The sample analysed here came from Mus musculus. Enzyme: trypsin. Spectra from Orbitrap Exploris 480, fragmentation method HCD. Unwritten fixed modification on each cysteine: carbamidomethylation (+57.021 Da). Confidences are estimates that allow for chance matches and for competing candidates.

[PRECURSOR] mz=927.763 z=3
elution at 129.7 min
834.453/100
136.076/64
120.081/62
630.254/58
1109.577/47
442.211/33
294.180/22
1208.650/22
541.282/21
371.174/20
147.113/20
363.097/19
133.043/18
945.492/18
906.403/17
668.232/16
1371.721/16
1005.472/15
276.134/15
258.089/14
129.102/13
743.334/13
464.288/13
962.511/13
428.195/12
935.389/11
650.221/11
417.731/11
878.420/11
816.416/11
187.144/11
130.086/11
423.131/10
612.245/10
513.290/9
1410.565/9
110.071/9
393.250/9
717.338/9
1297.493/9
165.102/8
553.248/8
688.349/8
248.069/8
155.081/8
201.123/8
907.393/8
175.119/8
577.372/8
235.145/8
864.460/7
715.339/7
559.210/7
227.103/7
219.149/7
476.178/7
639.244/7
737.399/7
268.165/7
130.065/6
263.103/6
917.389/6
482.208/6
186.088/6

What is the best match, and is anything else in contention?
  FDCSSAPGICSDLYVFQPCLAVFK (firm, 99%)

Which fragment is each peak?
147.11 [y1]; 294.18 [y2]; 393.25 [y3]; 464.29 [y4]; 577.37 [y5]; 737.40 [y6]; 834.45 [y7]; 417.73 [y7²⁺]; 962.51 [y8]; 1109.58 [y9]; 1208.65 [y10]; 1371.72 [y11]; 263.10 [b2]; 423.13 [b3]; 668.23 [b6]; 935.39 [b9]; 1297.49 [b12]; 1410.57 [b13]; 129.10 [y1-H2O]; 130.09 [y1-NH3]; 945.49 [y8-NH3]; 650.22 [b6-H2O]; 917.39 [b9-H2O]; 907.39 [a9]; 155.08 [int. PG]; 248.07 [int. CS]; 258.09 [int. PC]; 268.17 [int. PGI]; 276.13 [int. FQ]; 363.10 [int. DCS]; 371.17 [int. PCL]; 428.20 [int. PGIC]; 442.21 [int. PCLA]; 476.18 [int. ICSD]; 541.28 [int. PCLAV]; 630.25 [int. PGICSD]; 688.35 [int. PCLAVF]; 120.08 [F immonium]; 133.04 [C(cam) immonium]; 136.08 [Y immonium]

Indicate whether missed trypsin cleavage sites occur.
Missed cleavages: none.